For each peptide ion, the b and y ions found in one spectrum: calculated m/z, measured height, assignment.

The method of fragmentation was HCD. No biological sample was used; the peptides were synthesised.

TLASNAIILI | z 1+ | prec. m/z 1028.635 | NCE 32
[
215.139:29 b2
286.176:21 b3
487.251:15 b5
558.288:100 b6
671.372:51 b7
784.456:16 b8
]

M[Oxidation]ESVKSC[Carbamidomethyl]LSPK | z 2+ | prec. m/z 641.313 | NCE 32
[
147.113:13 y1
244.166:100 y2
277.085:7 b2
331.198:37 y3
364.117:4 b3
444.282:7 y4
463.186:1 b4
519.733:2 b9^2+
568.260:2 b10^2+
591.281:7 b5
604.312:9 y5
678.313:4 b6
691.344:32 y6
838.343:9 b7
951.427:6 b8
1038.459:19 b9
1135.512:3 b10
]

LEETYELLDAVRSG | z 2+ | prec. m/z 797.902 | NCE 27
[
163.071:1 y2
243.134:99 b2
319.172:56 y3
372.177:37 b3
418.241:22 y4
473.224:24 b4
489.278:49 y5
604.305:93 y6
636.288:17 b5
676.838:2 y12^2+
716.870:8 b12^2+
717.389:100 y7
765.330:19 b6
830.473:85 y8
878.414:15 b7
959.516:98 y9
991.498:5 b8
1106.525:3 b9
1122.579:74 y10
1177.562:4 b10
1223.627:54 y11
1276.631:2 b11
1352.669:50 y12
1481.712:5 y13
]

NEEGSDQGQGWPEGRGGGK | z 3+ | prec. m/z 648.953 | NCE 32
[
147.113:3 y1
204.134:2 y2
244.093:38 b2
318.177:4 y4
373.135:14 b3
379.201:37 y8^2+
472.241:3 y9^2+
500.752:5 y10^2+
517.189:1 b5
531.300:13 y6
564.781:1 y11^2+
593.292:13 y12^2+
657.321:17 y13^2+
660.342:5 y7
714.834:14 y14^2+
757.395:100 y8
760.274:2 b7
786.861:55 y16^2+
851.382:49 y17^2+
915.904:4 y18^2+
943.474:7 y9
1000.496:16 y10
1128.554:1 y11
1185.576:5 y12
]

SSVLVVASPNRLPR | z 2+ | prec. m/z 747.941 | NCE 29
[
175.071:7 b2
175.119:29 y1
272.172:35 y2
274.140:72 b3
385.256:21 y3
387.224:100 b4
420.246:12 y7^2+
455.764:11 y8^2+
486.292:59 b5
505.299:12 y9^2+
541.357:6 y4
554.833:17 y10^2+
585.361:13 b6
611.375:28 y11^2+
656.398:9 b7
660.909:17 y12^2+
704.425:5 y13^2+
743.430:4 b8
752.453:19 y6
839.485:18 y7
840.483:4 b9
910.522:27 y8
1009.590:31 y9
1108.659:13 y10
1221.743:6 y11
1223.711:17 b12
1320.763:10 b13
]

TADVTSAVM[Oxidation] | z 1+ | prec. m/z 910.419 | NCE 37
[
166.053:61 y1
173.092:25 b2
265.122:42 y2
288.119:100 b3
336.159:4 y3
387.187:16 b4
423.191:2 y4
488.235:4 b5
575.267:2 b6
646.304:2 b7
]

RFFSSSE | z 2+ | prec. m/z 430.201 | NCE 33
[
148.060:100 y1
235.092:47 y2
304.177:26 b2
451.245:34 b3
538.277:42 b4
625.309:41 b5
712.341:24 b6
]

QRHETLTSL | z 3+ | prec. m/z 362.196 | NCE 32
[
110.071:21 immonium H
132.102:83 y1
211.617:14 b3^2+
219.134:18 y2
276.138:52 b4^2+
285.167:16 b2
326.662:100 b5^2+
383.204:10 b6^2+
422.226:41 b3
551.268:39 b4
652.316:62 b5
765.400:10 b6
]

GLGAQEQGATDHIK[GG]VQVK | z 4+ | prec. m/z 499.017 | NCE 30
[
147.113:9 y1
171.113:17 b2
228.134:9 b3
246.181:6 y2
299.171:5 b4
374.240:4 y3
418.238:2 y10^3+
427.230:5 b5
473.308:7 y4
483.298:14 y7^2+
540.812:10 y8^2+
556.273:4 b6
565.632:1 y14^3+
591.336:33 y9^2+
626.854:15 y10^2+
655.365:100 y11^2+
715.446:14 y5
719.394:12 y12^2+
783.915:18 y13^2+
828.530:8 y6
847.945:3 y14^2+
965.589:4 y7
1080.616:1 y8
]

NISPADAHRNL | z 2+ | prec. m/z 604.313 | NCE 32
[
228.134:57 b2
315.166:18 b3
398.707:5 y7^2+
402.246:9 y3
447.233:55 y8^2+
481.744:8 b9^2+
490.749:58 y9^2+
538.765:2 b10^2+
539.305:11 y4
547.291:3 y10^2+
610.342:30 y5
725.369:19 y6
796.406:17 y7
806.379:2 b8
893.459:100 y8
962.480:3 b9
980.491:83 y9
]